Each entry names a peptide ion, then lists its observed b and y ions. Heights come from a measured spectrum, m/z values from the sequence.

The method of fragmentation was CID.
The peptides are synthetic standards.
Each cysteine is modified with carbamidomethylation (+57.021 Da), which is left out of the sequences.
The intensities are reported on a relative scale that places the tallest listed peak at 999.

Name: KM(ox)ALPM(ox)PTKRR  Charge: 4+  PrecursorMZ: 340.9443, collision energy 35
175.1190 10 y1
219.8100 20 y5^3
230.1611 40 y3^2
276.1376 10 b2
279.1594 182 b5^2
329.2114 878 y5^2
331.2201 20 y2
347.1747 242 b3
352.6771 141 b6^2
396.2194 30 b10^3
402.7291 151 y6^2
411.5583 50 y10^3
451.2555 999 y7^2
451.7274 484 b8^2
460.2588 313 b4

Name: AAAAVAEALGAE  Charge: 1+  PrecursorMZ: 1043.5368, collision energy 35
384.2242 10 b5
455.2613 20 b6
584.3038 70 b7
589.2828 20 y6
655.3409 180 b8
660.3199 20 y7
768.4250 420 b9
825.4465 539 b10
830.4254 10 y9
896.4836 999 b11
901.4625 10 y10

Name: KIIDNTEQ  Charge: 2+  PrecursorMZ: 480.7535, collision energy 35
147.0764 230 y1
242.1863 50 b2
276.1190 50 y2
355.2704 350 b3
377.1667 90 y3
407.7189 40 b7^2
470.2973 90 b4
491.2096 40 y4
584.3402 80 b5
606.2366 300 y5
685.3879 110 b6
719.3206 90 y6
814.4305 999 b7

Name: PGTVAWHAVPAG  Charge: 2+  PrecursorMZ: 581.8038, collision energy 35
244.1292 460 y3
343.1976 20 y4
355.1976 10 b4
410.7086 40 b8^2
426.2347 30 b5
460.2429 60 b9^2
508.7693 50 b10^2
533.2775 60 y11^2
544.2878 100 b11^2
551.2936 90 y6
612.3140 50 b6
737.3729 30 y7
749.3729 50 b7
808.4100 40 y8
820.4100 60 b8
919.4785 999 b9
1008.5261 10 y10

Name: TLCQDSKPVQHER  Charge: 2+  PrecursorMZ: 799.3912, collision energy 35
304.1616 20 y2
375.1697 40 b3
441.2205 110 y3
569.2791 60 y4
612.3100 10 y10^2
618.2552 160 b5
668.3475 40 y5
692.3253 240 y11^2
705.2872 60 b6
712.3354 20 b12^2
748.8674 20 y12^2
765.4002 999 y6
833.3822 70 b7
893.4952 90 y7
980.5272 460 y8
1029.5034 40 b9
1095.5542 120 y9
1157.5619 30 b10
1223.6127 40 y10
1294.6208 40 b11
1383.6434 30 y11
1423.6635 40 b12

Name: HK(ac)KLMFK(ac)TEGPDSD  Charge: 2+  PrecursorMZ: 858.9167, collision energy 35
308.1717 200 b2
433.1565 180 y4
436.2667 60 b3
490.1780 360 y5
519.2247 10 y9^2
549.3508 40 b4
549.8101 20 b8^2
584.7450 20 y10^2
614.3314 100 b9^2
619.2206 160 y6
641.2870 10 y11^2
642.8421 50 b10^2
680.3912 240 b5
691.3685 50 b11^2
705.3345 10 y12^2
720.2682 380 y7
748.8820 999 b12^2
790.3873 140 y13^2
792.3979 380 b13^2
827.4597 350 b6
890.3738 170 y8
997.5652 709 b7
1037.4421 180 y9
1098.6128 360 b8
1168.4827 90 y10
1227.6554 649 b9
1281.5668 50 y11
1284.6769 340 b10
1409.6617 230 y12
1579.7672 60 y13

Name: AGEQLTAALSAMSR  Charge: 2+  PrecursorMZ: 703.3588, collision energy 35
258.1085 60 b3
262.1510 80 y2
368.1945 10 y7^2
386.1670 70 b4
393.1915 180 y3
454.2369 70 y9^2
464.2286 460 y4
499.2511 240 b5
510.7790 30 y10^2
551.2606 899 y5
574.8082 40 y11^2
600.2988 190 b6
639.3295 90 y12^2
664.3447 539 y6
667.8403 40 y13^2
671.3359 410 b7
735.3818 809 y7
742.3730 260 b8
806.4189 619 y8
855.4570 500 b9
907.4666 999 y9
942.4891 220 b10
1013.5262 60 b11
1020.5507 240 y10
1144.5667 90 b12
1148.6093 40 y11
1231.5988 70 b13

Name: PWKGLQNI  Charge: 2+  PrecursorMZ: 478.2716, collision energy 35
235.1315 10 b4^2
246.1448 130 y2
284.1393 220 b2
291.6736 10 b5^2
336.7056 20 y6^2
355.7029 150 b6^2
374.2034 90 y3
412.2343 460 b3
429.7452 80 y7^2
469.2558 999 b4
544.3090 40 y5
582.3398 90 b5
672.4039 390 y6
710.3984 320 b6
824.4413 120 b7
858.4832 180 y7

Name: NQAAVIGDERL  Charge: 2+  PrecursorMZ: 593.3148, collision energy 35
243.1088 310 b2
288.2030 80 y2
314.1459 250 b3
351.6927 20 y6^2
385.1830 330 b4
401.2269 10 y7^2
417.2456 999 y3
436.7455 30 y8^2
472.2640 10 y9^2
484.2514 569 b5
527.7675 729 b10^2
532.2725 230 y4
536.2933 90 y10^2
589.2940 30 y5
597.3355 20 b6
654.3569 90 b7
702.3781 899 y6
769.3839 90 b8
801.4465 509 y7
872.4836 390 y8
898.4265 30 b9
943.5208 569 y9

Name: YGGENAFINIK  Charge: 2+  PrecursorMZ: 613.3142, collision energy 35
221.0921 130 b2
260.1969 120 y2
278.1135 80 b3
374.2398 599 y3
407.1561 210 b4
410.2398 20 y7^2
487.3239 579 y4
503.2718 50 y9^2
521.1990 130 b5
531.7825 40 y10^2
592.2361 190 b6
634.3923 999 y5
705.4294 430 y6
739.3046 100 b7
819.4723 739 y7
852.3887 250 b8
948.5149 120 y8
966.4316 90 b9
1005.5364 310 y9
1062.5579 310 y10
1079.5156 170 b10

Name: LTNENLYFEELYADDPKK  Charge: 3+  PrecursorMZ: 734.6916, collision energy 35
215.1390 10 b2
329.1819 10 b3
372.2605 60 y3
418.7111 10 y7^2
475.2531 20 y8^2
487.2875 60 y4
572.2675 20 b5
602.3144 20 y5
604.2957 20 y10^2
673.3515 40 y6
677.8299 20 y11^2
685.3515 40 b6
759.3616 70 y12^2
815.9036 50 y13^2
836.4149 60 y7
848.4149 20 b7
872.9250 180 y14^2
937.4464 120 y15^2
994.4678 999 y16^2
995.4833 420 b8
1028.4810 20 b17^2
1044.9917 190 y17^2
1078.5415 10 y9
1253.5685 10 b10
1366.6525 10 b11

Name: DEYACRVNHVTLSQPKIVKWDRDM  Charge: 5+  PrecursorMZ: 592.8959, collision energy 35
245.0768 154 b2
361.6500 77 y5^2
408.1401 51 b3
421.1864 51 y3
429.9008 77 y10^3
479.1772 51 b4
486.8980 77 b12^3
501.5977 179 y12^3
504.7138 51 b8^2
515.9087 26 b13^3
531.7737 26 y8^2
536.2133 179 y4
539.2924 77 y13^3
573.2433 461 b9^2
605.9977 154 y15^3
622.7775 128 b10^2
639.2079 999 b5
644.3475 333 y10^2
651.6840 128 y16^3
671.3388 102 b17^3
673.3013 51 b11^2
689.6983 128 y17^3
704.3616 128 b18^3
708.3768 845 y11^2
722.2927 230 y5
729.8433 26 b12^2
747.0599 154 b19^3
751.8928 154 y12^2
773.3594 51 b13^2
774.7548 26 y19^3
808.4349 179 y13^2
828.0984 77 y20^3
837.3887 77 b14^2
850.3876 102 y6
851.7774 51 y21^3
858.9587 666 y14^2
894.3774 26 b7
908.4929 102 y15^2
949.4560 51 y7
1008.4203 51 b8
1056.0387 51 b18^2

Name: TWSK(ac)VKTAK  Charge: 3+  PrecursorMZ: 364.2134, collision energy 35
288.1343 190 b2
319.1976 20 y3
358.7369 10 y6^2
402.2529 999 y7^2
472.7636 30 b8^2
495.2926 180 y8^2

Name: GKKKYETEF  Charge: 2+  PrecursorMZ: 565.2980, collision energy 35
166.0863 10 y1
186.1237 80 b2
295.1288 20 y2
314.2187 40 b3
367.7134 20 b6^2
396.1765 50 y3
418.2372 50 b7^2
442.3136 80 b4
472.7398 40 y7^2
482.7585 999 b8^2
525.2191 20 y4
536.7873 50 y8^2
605.3770 40 b5
688.2825 40 y5
734.4196 130 b6
816.3774 140 y6
835.4672 90 b7
944.4724 260 y7
964.5098 60 b8